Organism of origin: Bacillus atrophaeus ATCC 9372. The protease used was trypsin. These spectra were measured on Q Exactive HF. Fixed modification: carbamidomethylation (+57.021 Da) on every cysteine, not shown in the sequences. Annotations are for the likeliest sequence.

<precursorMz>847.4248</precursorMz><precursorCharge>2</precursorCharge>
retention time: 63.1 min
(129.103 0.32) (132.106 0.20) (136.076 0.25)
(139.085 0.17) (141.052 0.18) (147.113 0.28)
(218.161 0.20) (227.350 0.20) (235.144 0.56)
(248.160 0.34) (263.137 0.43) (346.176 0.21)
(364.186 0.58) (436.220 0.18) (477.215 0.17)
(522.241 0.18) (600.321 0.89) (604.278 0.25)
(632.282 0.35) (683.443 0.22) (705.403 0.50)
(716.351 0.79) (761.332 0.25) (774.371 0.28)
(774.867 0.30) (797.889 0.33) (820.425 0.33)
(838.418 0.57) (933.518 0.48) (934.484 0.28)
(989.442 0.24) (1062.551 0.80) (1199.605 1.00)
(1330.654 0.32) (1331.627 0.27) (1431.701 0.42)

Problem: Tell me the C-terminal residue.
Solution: K, lysine.

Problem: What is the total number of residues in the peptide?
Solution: Length: 14 residues.

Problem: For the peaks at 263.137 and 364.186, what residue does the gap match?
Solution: Taking the difference yields 101.049, in agreement with threonine (T), residue mass 101.048.

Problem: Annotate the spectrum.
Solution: 129.103 y1-18, 136.076 immonium Y, 147.113 y1, 235.144 a2, 248.160 y2, 263.137 b2, 346.176 b3-18, 364.186 b3, 436.220 y4, 477.215 b4-18, 600.321 y10^2+, 632.282 b5, 705.403 y6, 716.351 y12^2+, 761.332 b6, 774.371 b13^2+, 774.867 b13^2+ iso1, 797.889 y13^2+, 820.425 y7, 838.418 prec-18^2+, 933.518 y8, 989.442 b8, 1062.551 y9, 1199.605 y10, 1330.654 y11, 1431.701 y12

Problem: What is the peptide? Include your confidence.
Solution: VYTMHEIDRLGMTK [99%]

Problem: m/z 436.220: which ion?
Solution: m/z 436.220 is due to y4, that is, the last 4 residues (GMTK), charge 1+.